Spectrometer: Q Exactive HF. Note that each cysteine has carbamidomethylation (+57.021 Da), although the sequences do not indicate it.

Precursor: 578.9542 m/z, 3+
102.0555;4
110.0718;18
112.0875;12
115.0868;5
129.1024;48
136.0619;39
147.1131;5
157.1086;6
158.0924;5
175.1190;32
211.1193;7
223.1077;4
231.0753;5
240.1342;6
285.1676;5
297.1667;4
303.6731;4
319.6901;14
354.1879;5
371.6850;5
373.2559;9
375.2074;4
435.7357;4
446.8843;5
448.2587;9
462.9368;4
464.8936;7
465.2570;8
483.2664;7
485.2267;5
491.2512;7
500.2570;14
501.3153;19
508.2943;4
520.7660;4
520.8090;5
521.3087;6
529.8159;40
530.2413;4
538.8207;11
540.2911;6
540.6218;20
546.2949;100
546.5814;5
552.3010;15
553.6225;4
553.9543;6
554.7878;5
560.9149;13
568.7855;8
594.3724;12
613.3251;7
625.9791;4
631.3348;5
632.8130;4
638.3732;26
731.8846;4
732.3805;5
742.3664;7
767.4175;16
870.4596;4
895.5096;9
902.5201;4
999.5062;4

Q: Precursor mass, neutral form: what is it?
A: A neutral mass of 1733.841 Da follows from (m/z − 1.00728) × 3.

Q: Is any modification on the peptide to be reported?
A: Yes, list phosphorylation on S3.

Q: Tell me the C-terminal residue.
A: Arginine, symbol R.

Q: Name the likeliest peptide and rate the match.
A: RQS(ph)MKEKEHQVVR
Est. probability: 99%
Alternative assignments: -

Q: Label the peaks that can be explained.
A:
mz,ion
102.0555,imm E
110.0718,imm H
112.0875,imm R-NH3
157.1086,y1-H2O
158.0924,y1-NH3
175.1190,y1
285.1676,b2
319.6901,y5(2+)
354.1879,b3-H3PO4
371.6850,b6-H3PO4(2+)
373.2559,y3
375.2074,y6-H2O(2+)
435.7357,b7-H3PO4(2+)
448.2587,y7(2+)
485.2267,b4-H3PO4
500.2570,b8-H3PO4(2+)
501.3153,y4
546.2949,prec-H3PO4(3+)
568.7855,b9-H3PO4(2+)
613.3251,b5-H3PO4
632.8130,b10-H3PO4(2+)
638.3732,y5
731.8846,b12-H3PO4(2+)
732.3805,b12-H3PO4(2+) 13C
742.3664,b6-H3PO4
767.4175,y6
870.4596,b7-H3PO4
895.5096,y7
999.5062,b8-H3PO4

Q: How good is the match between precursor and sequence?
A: Taking 578.9538 as the calculated m/z, the error equals +0.7 ppm.

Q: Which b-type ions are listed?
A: b2.

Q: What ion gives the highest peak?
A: That peak, m/z 546.2949, is prec-H3PO4(3+): the whole peptide after loss of phosphoric acid.